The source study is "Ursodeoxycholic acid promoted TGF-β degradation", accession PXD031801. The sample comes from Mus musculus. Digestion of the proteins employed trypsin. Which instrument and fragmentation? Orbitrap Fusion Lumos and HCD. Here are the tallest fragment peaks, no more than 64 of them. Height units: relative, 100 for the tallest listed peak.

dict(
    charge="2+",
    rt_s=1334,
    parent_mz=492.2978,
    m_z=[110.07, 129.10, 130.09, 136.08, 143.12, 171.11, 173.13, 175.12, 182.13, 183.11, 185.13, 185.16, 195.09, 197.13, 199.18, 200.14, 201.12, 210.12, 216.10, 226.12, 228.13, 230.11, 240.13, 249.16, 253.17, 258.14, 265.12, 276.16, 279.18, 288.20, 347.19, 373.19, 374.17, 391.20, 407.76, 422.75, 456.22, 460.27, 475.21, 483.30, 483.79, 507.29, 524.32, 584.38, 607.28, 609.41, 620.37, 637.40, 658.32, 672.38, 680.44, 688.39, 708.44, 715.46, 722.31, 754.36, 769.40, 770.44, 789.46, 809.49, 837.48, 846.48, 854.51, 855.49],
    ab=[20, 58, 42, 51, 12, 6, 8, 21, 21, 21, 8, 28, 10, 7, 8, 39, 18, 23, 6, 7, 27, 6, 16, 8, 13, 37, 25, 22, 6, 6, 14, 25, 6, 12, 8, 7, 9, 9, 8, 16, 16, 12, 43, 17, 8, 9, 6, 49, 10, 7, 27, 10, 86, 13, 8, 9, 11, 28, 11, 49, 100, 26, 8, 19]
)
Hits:
1. (+26)-LRVELAEK (prob. 0.90)
Theoretical neutral mass: 982.5811 Da | Error: -0.1 ppm | Share of listed intensity explained: 47% | Backbone bonds with an ion: 6 of 7 | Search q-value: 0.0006 | Source protein: Myosin-10 (Myh10, Q61879) | Protein positions: 1274-1281 | Protein's organism: Mus musculus | Measured neutral mass: 982.581 Da | Residues whose order the peaks leave open: V3-E4
Matched peaks: 276.16 is y2, 347.19 is y3, 460.27 is y4, 688.39 is y6, 422.75 is y7^2, 524.32 is b4, 637.40 is b5, 708.44 is b6, 837.48 is b7, 129.10 is y1-H2O, 130.09 is y1-NH3, 258.14 is y2-H2O, 279.18 is b2-NH3, 507.29 is b4-NH3, 620.37 is b5-NH3, 609.41 is a5, 680.44 is a6, 809.49 is a7, 483.79 is prec-NH3^2